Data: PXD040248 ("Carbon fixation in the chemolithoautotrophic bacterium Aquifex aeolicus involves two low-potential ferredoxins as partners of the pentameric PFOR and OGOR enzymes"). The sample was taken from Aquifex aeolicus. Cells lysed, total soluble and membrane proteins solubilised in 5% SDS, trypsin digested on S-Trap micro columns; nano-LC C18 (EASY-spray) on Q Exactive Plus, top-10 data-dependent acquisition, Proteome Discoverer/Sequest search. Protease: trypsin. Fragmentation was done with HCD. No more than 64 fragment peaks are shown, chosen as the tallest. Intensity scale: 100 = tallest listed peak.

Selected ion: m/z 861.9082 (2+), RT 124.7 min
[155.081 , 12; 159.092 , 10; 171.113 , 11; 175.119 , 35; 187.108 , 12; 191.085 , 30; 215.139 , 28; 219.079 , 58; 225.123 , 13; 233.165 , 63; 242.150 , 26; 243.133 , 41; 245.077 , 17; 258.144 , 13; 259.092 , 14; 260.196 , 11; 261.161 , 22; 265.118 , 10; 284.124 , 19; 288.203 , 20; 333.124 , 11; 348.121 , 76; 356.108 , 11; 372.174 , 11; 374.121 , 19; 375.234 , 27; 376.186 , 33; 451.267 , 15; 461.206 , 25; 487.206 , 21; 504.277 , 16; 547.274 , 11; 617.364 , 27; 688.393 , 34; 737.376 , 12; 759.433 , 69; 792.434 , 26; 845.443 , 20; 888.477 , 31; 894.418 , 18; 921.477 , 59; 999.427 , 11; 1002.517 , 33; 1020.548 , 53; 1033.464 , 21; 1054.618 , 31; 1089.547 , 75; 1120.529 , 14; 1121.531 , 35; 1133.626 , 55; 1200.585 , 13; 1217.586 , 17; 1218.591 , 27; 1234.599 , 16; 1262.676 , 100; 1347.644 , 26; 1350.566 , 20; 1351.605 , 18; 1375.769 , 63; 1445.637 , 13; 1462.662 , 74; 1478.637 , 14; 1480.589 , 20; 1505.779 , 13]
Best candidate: LFDEESNEAALESLR (90%)
Modified residues: none
Monoisotopic mass: 1721.8108 Da
Precursor mass error: -5.2 ppm
Backbone bonds with an ion: 13 of 14
Protein: DNA 5'-3' helicase (dinG, O66684)
Position in protein: 261-275
Species: Aquifex aeolicus
Order not fixed by the main ion series: L1-F2
Assigned peaks: 175.119 [y1], 288.203 [y2], 375.234 [y3], 504.277 [y4], 617.364 [y5], 688.393 [y6], 759.433 [y7], 888.477 [y8], 1002.517 [y9], 1089.547 [y10], 1218.591 [y11], 1347.644 [y12], 1462.662 [y13], 261.161 [b2], 376.186 [b3], 1200.585 [y11-H2O], 1445.637 [y13-NH3], 233.165 [a2], 356.108 [internal-DEE-H2O], 374.121 [internal-DEE]